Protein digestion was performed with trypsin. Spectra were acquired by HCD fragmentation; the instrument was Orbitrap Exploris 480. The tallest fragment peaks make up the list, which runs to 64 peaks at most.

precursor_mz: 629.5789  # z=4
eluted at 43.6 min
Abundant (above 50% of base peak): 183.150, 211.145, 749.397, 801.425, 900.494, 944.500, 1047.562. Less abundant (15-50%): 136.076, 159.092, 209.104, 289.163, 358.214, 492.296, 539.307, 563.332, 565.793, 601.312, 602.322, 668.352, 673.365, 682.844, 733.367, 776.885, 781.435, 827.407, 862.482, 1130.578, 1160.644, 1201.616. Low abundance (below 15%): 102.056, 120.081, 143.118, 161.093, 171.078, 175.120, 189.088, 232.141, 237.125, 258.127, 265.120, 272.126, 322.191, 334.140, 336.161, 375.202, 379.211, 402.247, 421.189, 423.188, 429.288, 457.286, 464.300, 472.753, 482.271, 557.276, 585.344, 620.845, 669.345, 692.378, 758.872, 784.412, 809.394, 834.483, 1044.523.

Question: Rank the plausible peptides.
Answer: AHIGLAEGITSTYAWYLEHLGGR - high

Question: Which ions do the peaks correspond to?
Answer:
  175.120 y1
  232.141 y2
  289.163 y3
  402.247 y4
  539.307 y5
  668.352 y6
  781.435 y7
  944.500 y8
  472.753 y8²⁺
  1130.578 y9
  565.793 y9²⁺
  1201.616 y10
  601.312 y10²⁺
  682.844 y11²⁺
  733.367 y12²⁺
  776.885 y13²⁺
  827.407 y14²⁺
  209.104 b2
  322.191 b3
  379.211 b4
  492.296 b5
  563.332 b6
  692.378 b7
  749.397 b8
  375.202 b8²⁺
  862.482 b9
  482.271 b10²⁺
  557.276 y9-NH3²⁺
  464.300 a5
  834.483 a9
  161.093 int. TS-CO
  171.078 int. TS-H2O
  189.088 int. TS
  237.125 int. TY-CO
  258.127 int. AW
  265.120 int. TY
  421.189 int. YAW
  423.188 int. STYA
  102.056 immonium E
  136.076 immonium Y
  159.092 immonium W

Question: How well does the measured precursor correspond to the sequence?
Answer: Error in ppm: +8.3 (calculated m/z 629.5737).

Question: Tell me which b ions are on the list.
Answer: b2, b3, b4, b5, b6, b7, b8, b9 and b10.